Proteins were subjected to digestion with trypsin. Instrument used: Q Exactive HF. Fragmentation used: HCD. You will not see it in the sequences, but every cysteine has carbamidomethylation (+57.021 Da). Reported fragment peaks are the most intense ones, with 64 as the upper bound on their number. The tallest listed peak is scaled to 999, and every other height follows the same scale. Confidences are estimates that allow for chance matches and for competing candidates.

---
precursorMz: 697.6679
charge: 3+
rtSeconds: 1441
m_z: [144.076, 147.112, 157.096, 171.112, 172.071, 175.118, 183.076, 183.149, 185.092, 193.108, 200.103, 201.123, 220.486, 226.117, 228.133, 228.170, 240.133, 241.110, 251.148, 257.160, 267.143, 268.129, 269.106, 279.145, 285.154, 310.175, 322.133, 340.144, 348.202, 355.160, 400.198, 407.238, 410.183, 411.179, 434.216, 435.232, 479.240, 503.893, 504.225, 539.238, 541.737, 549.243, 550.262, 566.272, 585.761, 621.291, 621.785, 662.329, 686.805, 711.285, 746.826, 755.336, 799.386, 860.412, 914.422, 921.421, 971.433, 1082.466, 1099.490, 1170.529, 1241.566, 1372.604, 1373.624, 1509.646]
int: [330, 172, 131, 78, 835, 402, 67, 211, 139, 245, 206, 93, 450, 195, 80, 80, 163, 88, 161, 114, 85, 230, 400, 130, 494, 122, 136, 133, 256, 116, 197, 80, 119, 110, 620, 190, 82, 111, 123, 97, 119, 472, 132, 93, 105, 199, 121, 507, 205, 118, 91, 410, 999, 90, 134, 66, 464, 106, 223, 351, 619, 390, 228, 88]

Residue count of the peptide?
It contains 19 residues.

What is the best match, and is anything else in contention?
1. NGLSPIHMAAQGDHLDCVR [firm]

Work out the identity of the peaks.
ion	m/z
y6+	799.386
b2+	172.071
y3+	434.216
y11+	1241.566
y5+	662.329
b3+	285.154
y4+	549.243
y8+	971.433
y13++	755.336
y1+	175.118
int. HM	269.106
y12+	1372.604
y10+	1170.529
a2+	144.076
int. PIH	348.202
b3-NH3+	268.129
y9+	1099.490
int. AQ	200.103
y12++	686.805
y11++	621.291
y6++	400.198
int. SPIH	435.232
int. IH	251.148
int. SP	185.092
y7+	914.422
int. HMA	340.144
int. SP-CO	157.096
y9-NH3++	541.737
b4-NH3+	355.160
a3+	257.160
int. HMAA	411.179
y9-NH3+	1082.466
y10++	585.761
int. LS	201.123
y13-NH3++	746.826
y15++	860.412
int. HM-CO	241.110
y13+	1509.646
b3-H2O+	267.143
int. PIHM	479.240
int. GL	171.112

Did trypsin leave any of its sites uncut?
No, none.

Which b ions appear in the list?
b2 and b3.

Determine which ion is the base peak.
The annotation at m/z 799.386 is y6+, which stands for the last 6 residues (HLDCVR), charge 1+.

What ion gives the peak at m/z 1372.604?
That's y12+ at m/z 1372.604, in other words the last 12 residues (MAAQGDHLDCVR), charge 1+.